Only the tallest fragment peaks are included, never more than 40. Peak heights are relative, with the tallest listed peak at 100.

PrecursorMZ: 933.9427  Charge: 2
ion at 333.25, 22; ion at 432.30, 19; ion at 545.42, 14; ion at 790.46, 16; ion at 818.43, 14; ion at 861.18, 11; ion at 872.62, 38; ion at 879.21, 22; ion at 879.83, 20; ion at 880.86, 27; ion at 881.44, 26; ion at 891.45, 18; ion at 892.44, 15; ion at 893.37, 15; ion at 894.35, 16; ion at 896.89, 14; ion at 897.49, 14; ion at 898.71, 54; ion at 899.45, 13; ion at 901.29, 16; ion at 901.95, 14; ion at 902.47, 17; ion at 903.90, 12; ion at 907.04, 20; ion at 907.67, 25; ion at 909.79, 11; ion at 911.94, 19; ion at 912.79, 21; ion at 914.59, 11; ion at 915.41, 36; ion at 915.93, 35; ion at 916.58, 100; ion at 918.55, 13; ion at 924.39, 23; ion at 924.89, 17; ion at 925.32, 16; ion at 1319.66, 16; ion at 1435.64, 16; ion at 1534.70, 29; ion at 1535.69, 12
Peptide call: [+57.0215]-SSQTSGTNEQSSAIVSAR
Confidence in the match: very low
Measured neutral mass: 1865.871 Da
Fragment matches: 333.25 y3+; 432.30 y4+; 545.42 y5+; 790.46 y8+; 818.43 y16++; 918.55 y9+; 924.89 prec-H2O++; 1319.66 y13+; 1435.64 b14+; 1534.70 b15+; 1535.69 b15+ iso1

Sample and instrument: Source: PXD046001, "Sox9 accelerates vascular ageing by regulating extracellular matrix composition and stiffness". The sample derives from Homo sapiens. Experimental condition: strain: primary aortic vascular smooth muscle cells; material: decellularized extracellular matrix; genotype: control; cell state: replicatively senescent (late passage). Digestion protease: trypsin. Acquired on Orbitrap Fusion Lumos. Fragments were measured at unit resolution, so match them within 0.5 m/z.